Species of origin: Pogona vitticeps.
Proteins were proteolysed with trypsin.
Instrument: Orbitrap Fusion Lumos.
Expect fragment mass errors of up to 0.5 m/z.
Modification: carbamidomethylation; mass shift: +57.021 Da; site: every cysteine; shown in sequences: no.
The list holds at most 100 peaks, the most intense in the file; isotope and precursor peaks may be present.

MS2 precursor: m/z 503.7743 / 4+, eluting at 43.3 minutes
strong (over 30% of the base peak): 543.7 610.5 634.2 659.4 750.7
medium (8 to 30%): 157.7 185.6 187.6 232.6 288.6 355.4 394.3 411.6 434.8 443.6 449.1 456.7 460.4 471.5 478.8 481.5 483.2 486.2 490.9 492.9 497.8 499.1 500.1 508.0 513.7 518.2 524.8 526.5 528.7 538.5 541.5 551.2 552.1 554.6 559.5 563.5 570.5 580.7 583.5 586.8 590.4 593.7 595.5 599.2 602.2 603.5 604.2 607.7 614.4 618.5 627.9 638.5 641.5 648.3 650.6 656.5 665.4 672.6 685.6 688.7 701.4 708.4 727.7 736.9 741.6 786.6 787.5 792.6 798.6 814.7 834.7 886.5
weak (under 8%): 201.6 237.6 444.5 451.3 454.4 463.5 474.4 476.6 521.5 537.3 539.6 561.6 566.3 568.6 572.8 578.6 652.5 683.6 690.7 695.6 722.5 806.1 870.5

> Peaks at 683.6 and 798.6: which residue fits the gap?
The spacing comes out at 115.0. That corresponds to aspartate (D), residue mass 115.0.

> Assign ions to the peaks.
* 659.4 = y_7
* 787.5 = y_8 +K
* 886.5 = y_9 +V
* 508.0 = y_10++ +Q
* 750.7 = y_15++
* 814.7 = y_16++ +K
* 543.7 = y_16+++
* 634.2 = y_19+++ +AAE
* 683.6 = b_7
* 798.6 = b_8 +D
* 665.4 = y_13++ or b_7-H2O

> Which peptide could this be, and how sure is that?
LAAEKGIDLSQVKGTGPDGR (0.99)

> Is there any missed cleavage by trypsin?
2 skipped, after K5 and K13.

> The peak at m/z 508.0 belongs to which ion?
m/z 508.0 corresponds to y_10++, i.e. the last 10 residues (QVKGTGPDGR), charge 2+.